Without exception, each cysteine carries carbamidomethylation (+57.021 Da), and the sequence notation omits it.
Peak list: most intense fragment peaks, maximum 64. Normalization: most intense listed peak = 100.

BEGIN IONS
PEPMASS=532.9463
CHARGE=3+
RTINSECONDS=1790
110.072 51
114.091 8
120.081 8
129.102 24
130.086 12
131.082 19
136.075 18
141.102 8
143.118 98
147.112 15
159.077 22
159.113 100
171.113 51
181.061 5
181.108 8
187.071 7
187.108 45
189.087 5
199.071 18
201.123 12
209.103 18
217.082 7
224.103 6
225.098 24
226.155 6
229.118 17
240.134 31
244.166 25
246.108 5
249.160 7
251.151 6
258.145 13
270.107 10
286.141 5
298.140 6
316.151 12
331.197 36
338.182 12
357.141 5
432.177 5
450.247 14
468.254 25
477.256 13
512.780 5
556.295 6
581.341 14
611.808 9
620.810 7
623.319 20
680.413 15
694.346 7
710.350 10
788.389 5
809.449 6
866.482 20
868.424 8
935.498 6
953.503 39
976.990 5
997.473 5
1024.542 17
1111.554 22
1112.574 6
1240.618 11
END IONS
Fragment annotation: y1 +K at 147.112, y2 +P at 244.166, y3 +S at 331.197, y4 +H at 468.254, y5 +L at 581.341, y6 +V at 680.413, y7 +E at 809.449, y8 +G at 866.482, y9 +S at 953.503, y9^2+ at 477.256, y10 +A at 1024.542, y10^2+ at 512.780, y11 +S at 1111.554, y11^2+ at 556.295, y12 +E at 1240.618, y12^2+ at 620.810, b2 +VA at 171.113, b3 +S at 258.145, b9 at 788.389, y1-H2O at 129.102, y1-NH3 at 130.086, y2-H2O at 226.155, y4-H2O at 450.247, y9-H2O at 935.498, y12-H2O^2+ at 611.808, b3-H2O at 240.134, a2 at 143.118, internal AS-CO at 131.082, internal AS at 159.077, internal SV-CO at 159.113, internal GE at 187.071, internal SV at 187.108, internal ES-CO at 189.087, internal ES-H2O at 199.071, internal VE-CO at 201.123, internal ES at 217.082, internal HS at 225.098, internal VE at 229.118, internal SAS at 246.108, internal LH at 251.151, internal GEV at 286.141, internal SVE-H2O at 298.140, internal SVE at 316.151, internal LHS at 338.182, immonium H at 110.072
Proposed peptide: VASVESASGEVLHSPK
P(correct): 99%
Lower-ranked matches: none
Modified residues: none; Monoisotopic mass: 1595.8155 Da; Protein: Alpha-2-HS-glycoprotein (Ahsg, P24090); Residues: 311-326; Precursor neutral mass: 1595.817 Da

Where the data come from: The material is from Rattus rattus. Exploratory bottom-up proteomics of rat limb bones to see how post-mortem conditions affect bone protein decay over short forensic timescales. Whole carcasses and excised fleshed limbs were exposed on a plastic surface, and defleshed bones were buried in soil. Samples were retrieved at intervals over 28 weeks, with 0-week controls. Sample details: material: limb bone; extract: acid-insoluble guanidine hydrochloride extract. Digestion of the proteins employed trypsin. The measurements were made on Q Exactive HF.